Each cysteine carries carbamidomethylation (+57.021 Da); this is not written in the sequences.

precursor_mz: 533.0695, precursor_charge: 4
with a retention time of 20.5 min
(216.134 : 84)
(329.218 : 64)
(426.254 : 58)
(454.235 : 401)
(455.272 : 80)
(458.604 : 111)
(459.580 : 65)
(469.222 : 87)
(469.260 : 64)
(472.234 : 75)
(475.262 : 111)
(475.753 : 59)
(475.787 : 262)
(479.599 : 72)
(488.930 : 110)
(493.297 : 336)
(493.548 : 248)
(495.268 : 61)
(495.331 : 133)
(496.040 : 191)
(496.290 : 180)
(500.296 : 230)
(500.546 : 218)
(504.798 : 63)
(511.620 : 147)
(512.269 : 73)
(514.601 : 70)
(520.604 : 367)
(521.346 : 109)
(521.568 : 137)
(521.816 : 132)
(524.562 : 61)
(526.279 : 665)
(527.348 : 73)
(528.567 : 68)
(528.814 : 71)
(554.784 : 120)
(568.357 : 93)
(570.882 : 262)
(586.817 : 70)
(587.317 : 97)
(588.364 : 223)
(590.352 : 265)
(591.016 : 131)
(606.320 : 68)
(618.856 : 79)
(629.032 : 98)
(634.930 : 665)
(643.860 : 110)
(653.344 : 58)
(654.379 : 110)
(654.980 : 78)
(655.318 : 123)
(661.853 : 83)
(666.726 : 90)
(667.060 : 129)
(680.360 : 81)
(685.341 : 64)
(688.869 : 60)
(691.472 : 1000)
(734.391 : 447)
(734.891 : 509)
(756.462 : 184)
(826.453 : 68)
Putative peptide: VRQAINSGKPKPPPATKNIL
How sure: 99%
Source protein: Uncharacterized protein (CHLRE_01g028850v5, A8HQC6) | Protein positions: 101-120 | Residues whose order the peaks leave open: V1-A4, N6-G8, K9-K11, P14-K17
Fragment ions:
426.254 b12+++
455.272 b4+
458.604 b13+++
469.260 b9-NH3++
475.787 y9++
528.567 prec-H2O++++
528.814 prec-NH3++++
568.357 b5+
590.352 b11++
591.016 b17+++
629.032 b18+++
666.726 b19+++
667.060 b19+++ isotope
756.462 y7+
826.453 b8+

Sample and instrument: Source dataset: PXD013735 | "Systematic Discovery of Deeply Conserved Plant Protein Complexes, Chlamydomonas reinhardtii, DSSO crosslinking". Species sampled: Chlamydomonas reinhardtii. Proteins were subjected to digestion with chymotrypsin. MS instrument: Orbitrap Fusion Lumos | fragmentation: CID.